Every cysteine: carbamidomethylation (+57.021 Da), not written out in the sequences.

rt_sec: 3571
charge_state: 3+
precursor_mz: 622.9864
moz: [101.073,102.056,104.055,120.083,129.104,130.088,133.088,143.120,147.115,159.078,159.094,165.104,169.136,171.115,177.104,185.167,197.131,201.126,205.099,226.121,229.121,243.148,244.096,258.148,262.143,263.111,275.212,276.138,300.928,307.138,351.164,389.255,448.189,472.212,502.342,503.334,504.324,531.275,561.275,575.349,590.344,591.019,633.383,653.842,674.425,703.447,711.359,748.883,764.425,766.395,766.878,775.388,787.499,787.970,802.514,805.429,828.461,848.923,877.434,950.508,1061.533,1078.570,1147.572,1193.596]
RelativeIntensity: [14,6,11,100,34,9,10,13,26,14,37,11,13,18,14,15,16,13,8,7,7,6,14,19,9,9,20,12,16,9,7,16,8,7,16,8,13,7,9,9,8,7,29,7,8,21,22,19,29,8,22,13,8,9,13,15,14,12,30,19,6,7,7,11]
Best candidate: LGFQDLDQWMMLNKK 99%
Formula: C84H131N21O23S2; Theoretical neutral mass: 1865.9168 Da; Precursor error: +11.0 ppm; Cleavages seen: 14 of 14; Source protein: GNAT family N-acetyltransferase (CKN69_06790, A0A7Z8CYK1); Residues the ladder does not order: none
Fragment ions: {"immonium Q": 101.073, "immonium M": 104.055, "immonium F": 120.083, "y1-H2O": 129.104, "y1-NH3": 130.088, "a2": 143.120, "y1": 147.115, "immonium W": 159.094, "b2": 171.115, "GF-CO internal": 177.104, "DL-CO internal": 201.126, "GF internal": 205.099, "DL internal": 229.121, "NK internal": 243.148, "QD internal": 244.096, "y2": 275.212, "FQ internal": 276.138, "y3": 389.255, "GFQD internal": 448.189, "QDLD internal": 472.212, "y4": 502.342, "y8-NH3(2+)": 531.275, "b5": 561.275, "y5": 633.383, "y10(2+)": 653.842, "y11(2+)": 711.359, "y6": 764.425, "y12-NH3(2+)": 766.878, "y12(2+)": 775.388, "y13(2+)": 848.923, "y14(2+)": 877.434, "y7": 950.508, "y8-NH3": 1061.533, "y8": 1078.570, "y9": 1193.596}

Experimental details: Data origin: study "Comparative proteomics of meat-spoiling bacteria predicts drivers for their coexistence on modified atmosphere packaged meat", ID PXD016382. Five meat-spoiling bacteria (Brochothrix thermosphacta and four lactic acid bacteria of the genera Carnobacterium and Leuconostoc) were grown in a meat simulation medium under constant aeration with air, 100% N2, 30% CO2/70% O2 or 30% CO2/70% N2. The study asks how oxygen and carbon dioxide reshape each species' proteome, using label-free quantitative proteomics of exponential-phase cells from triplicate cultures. The sample: material: bacterial cells; medium: meat simulation medium; time: exponential growth phase. Proteolysis was carried out with trypsin. Which instrument and fragmentation? Q Exactive HF-X and HCD.